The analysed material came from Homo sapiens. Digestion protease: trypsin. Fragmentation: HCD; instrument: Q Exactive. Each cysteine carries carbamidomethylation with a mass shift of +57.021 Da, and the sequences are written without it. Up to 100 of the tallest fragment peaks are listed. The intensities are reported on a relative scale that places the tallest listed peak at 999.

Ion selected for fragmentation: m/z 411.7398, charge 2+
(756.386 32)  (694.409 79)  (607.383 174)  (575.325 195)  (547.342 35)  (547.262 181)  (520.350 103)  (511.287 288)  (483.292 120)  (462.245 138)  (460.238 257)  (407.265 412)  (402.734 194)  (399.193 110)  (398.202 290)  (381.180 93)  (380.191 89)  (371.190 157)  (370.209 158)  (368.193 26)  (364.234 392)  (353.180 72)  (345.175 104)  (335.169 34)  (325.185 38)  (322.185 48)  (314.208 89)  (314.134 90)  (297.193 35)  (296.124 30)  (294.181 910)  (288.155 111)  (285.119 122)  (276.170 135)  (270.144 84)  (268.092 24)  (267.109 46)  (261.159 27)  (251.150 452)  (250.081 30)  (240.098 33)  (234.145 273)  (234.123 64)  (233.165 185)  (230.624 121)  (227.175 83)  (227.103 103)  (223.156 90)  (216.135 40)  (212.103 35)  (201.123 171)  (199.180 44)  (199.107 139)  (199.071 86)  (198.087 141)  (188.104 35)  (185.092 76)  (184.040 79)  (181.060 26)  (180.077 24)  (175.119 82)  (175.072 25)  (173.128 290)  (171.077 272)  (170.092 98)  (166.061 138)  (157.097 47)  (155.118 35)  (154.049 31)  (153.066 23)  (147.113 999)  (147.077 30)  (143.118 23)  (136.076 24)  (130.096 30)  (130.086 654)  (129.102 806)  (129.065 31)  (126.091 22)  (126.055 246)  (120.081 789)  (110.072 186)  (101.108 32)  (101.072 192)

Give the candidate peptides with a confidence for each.
QSSLLFK, 99%

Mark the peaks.
101.072 is a1; 101.108 is immonium K; 120.081 is immonium F; 129.102 is y1-H2O; 130.086 is y1-NH3; 147.077 is int SS-CO; 147.113 is y1; 173.128 is int SL-CO; 175.072 is int SS; 188.104 is a2; 198.087 is b2-H2O; 199.071 is b2-NH3; 199.180 is int LL-CO; 201.123 is int SL; 227.175 is int LL; 233.165 is int LF-CO; 261.159 is int LF; 270.144 is int SSL-H2O; 276.170 is y2-H2O; 285.119 is b3-H2O; 288.155 is int SSL; 294.181 is y2; 314.208 is int SLL; 398.202 is b4-H2O; 402.734 is p-H2O 2+; 407.265 is y3; 511.287 is b5-H2O; 520.350 is y4; 607.383 is y5; 694.409 is y6

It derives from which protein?
Gamma-tubulin complex component 4 (TUBGCP4, Q9UGJ1), residues 622 to 628.